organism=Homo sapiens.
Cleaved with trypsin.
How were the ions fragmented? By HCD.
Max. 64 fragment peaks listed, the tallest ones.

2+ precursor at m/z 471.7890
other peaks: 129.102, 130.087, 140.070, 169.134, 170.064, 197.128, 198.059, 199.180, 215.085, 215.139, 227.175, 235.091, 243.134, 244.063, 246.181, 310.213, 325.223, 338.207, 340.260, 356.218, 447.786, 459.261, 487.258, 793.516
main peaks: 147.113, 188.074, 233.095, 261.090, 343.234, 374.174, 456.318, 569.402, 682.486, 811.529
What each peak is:
147.113 y_1
246.181 y_2
343.234 y_3
456.318 y_4
569.402 y_5
682.486 y_6
811.529 y_7
261.090 b_2
374.174 b_3
487.258 b_4
129.102 y_1-H2O
130.087 y_1-NH3
325.223 y_3-H2O
793.516 y_7-H2O
233.095 a_2
459.261 a_4
169.134 int PV-CO
197.128 int PV
199.180 int LL-CO
215.139 int EL-CO
227.175 int LL
243.134 int EL
310.213 int IPV
338.207 int ELL-H2O
340.260 int LLI
356.218 int ELL
Peptide call: MELLIPVK
Confidence: confident
Formula: C44H79N9O11S
Backbone bonds with an ion: 7 of 7
Protein: Serine/threonine-protein kinase PDIK1L (PDIK1L, Q8N165)
Species: Homo sapiens
Neutral mass: 941.563 Da